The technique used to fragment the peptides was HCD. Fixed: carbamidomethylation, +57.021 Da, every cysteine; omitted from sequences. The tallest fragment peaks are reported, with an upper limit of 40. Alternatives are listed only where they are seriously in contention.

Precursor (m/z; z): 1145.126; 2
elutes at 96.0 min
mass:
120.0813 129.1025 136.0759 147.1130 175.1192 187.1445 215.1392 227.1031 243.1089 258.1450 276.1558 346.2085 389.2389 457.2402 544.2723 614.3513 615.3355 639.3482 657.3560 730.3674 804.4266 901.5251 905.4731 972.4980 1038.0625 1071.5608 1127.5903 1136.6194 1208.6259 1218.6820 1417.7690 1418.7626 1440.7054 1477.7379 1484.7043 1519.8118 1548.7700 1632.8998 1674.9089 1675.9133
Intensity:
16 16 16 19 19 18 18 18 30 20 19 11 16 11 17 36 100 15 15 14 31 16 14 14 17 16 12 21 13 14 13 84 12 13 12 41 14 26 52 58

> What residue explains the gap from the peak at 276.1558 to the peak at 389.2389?
The match is leucine or isoleucine (L/I): gap 113.0831, residue mass 113.0841.

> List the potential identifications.
TINQSLLTPLHVEIDPEIQ(+0.98)K, probability 0.99

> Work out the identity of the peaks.
129.10 y1-H2O+; 147.11 y1+; 187.14 a2+; 215.14 b2+; 227.10 internal PE; 243.11 internal NQ; 258.15 y2-H2O+; 276.16 y2+; 389.24 y3+; 457.24 b4+; 544.27 b5+; 615.34 y5+; 639.35 b6-H2O+; 657.36 b6+; 730.37 y6+; 972.50 y8+; 1038.06 y18++; 1071.56 y9+; 1136.62 p-NH3++; 1208.63 y10+; 1218.68 b11+; 1418.76 y12+; 1519.81 y13+; 1632.90 y14+; 1674.91 b15+; 1675.91 b15+ isotope

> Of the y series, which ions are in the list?
y1, y2, y3, y5, y6, y8, y9, y10, y12, y13, y14 and y18.